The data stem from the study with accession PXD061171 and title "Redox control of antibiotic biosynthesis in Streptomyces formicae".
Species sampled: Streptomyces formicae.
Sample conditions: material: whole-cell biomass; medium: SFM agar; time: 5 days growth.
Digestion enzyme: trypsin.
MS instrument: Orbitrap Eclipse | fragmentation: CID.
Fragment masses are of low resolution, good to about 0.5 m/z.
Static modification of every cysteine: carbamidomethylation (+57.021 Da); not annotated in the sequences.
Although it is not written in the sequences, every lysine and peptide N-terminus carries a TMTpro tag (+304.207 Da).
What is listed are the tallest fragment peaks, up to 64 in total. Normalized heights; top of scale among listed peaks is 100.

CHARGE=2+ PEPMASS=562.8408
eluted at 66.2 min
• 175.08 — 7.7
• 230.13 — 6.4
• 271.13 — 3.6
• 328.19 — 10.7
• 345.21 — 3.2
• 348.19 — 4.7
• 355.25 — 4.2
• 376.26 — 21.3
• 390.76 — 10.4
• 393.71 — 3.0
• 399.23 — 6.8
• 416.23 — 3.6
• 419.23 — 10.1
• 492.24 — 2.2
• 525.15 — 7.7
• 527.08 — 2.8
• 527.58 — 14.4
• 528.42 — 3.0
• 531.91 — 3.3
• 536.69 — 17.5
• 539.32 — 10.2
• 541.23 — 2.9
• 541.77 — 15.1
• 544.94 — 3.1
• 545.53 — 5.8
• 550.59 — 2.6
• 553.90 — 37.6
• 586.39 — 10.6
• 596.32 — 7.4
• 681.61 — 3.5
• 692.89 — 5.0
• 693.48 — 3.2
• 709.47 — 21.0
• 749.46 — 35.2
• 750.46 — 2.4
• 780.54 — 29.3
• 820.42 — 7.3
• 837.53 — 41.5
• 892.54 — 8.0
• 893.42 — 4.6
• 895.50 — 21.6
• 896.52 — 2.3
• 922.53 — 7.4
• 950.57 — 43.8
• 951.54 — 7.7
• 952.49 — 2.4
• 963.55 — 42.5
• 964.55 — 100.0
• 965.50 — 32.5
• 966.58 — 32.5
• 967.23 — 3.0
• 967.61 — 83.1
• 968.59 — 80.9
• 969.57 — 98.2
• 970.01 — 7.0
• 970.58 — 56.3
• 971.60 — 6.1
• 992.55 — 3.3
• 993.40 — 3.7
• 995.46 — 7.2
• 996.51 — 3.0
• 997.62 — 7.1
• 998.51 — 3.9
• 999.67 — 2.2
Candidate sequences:
- AYGLAGLR - 0.99
Chemical formula: C45[13C]7H86N12[15N]2O13 | Calculated monoisotopic mass: 1123.6674 Da | Precursor error: -0.3 ppm | Matched intensity: 29% | Backbone bonds with an ion: 7 of 7 | Precursor neutral mass: 1123.667 Da | Stretches of unproven order: none
Fragment annotation:
* 175.08 = y1
* 271.13 = y2-NH3
* 328.19 = y3-NH3
* 345.21 = y3
* 348.19 = a1
* 376.26 = b1
* 399.23 = y4-NH3
* 416.23 = y4
* 539.32 = b2
* 553.90 = precursor-H2O++
* 586.39 = y6
* 596.32 = b3
* 709.47 = b4
* 749.46 = y7
* 750.46 = y7 M+1
* 780.54 = b5
* 837.53 = b6
* 950.57 = b7
* 951.54 = b7 M+1